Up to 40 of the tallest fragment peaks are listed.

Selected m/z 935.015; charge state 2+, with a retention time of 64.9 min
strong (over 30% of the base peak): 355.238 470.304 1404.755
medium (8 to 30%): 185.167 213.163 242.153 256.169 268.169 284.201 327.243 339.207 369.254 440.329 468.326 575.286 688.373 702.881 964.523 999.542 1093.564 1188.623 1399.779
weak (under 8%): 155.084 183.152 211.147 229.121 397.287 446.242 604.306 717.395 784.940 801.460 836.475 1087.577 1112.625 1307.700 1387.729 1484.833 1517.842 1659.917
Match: GNNVSTALLYGLSSGIFR
Confidence: low
Neutral mass: 1868.015 Da
Annotated peaks: 836.475 y8, 999.542 y9 +Y, 1112.625 y10 +L, 1484.833 y14

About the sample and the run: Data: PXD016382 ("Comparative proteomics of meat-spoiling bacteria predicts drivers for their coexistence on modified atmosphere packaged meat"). The sample: material: bacterial cells; medium: meat simulation medium; time: exponential growth phase. Digestion of the proteins employed trypsin. Acquisition: HCD on Q Exactive HF-X.